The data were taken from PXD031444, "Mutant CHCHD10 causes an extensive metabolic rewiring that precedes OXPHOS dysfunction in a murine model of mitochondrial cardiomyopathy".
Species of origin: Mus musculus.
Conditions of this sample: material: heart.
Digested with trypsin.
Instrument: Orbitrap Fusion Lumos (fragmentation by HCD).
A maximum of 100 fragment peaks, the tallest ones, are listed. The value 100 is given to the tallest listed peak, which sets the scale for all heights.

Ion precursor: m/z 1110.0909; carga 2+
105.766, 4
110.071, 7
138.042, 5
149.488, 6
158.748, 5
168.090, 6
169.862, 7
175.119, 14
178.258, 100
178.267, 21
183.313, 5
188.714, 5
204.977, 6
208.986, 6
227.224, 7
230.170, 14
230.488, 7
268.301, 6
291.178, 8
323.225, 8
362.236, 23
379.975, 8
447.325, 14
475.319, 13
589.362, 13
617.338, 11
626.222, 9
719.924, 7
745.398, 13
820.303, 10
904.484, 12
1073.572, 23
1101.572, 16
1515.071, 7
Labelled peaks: 175.119: y1 +R | 617.338: y6 | 745.398: y7 +Q | 1073.572: y10 +SQL | 362.236: b1 +[TMTpro]-G | 475.319: b2 +I | 589.362: b3 +N | 904.484: b6 +SNN | 447.325: a2 | 1101.572: precursor-NH3^2
Candidate: [TMTpro]-GINSNNLESQLQATQAAR - fairly high, 90%
Modified residues: a TMTpro tag on the N-terminus
Formula: C85[13C]7H156N28[15N]2O33
Matched intensity: 36%
Backbone bonds with an ion: 8 of 17
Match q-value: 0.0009
Protein match: Importin subunit alpha-1 (Kpna2, P52293)
Residues: 84-101
Species: Mus musculus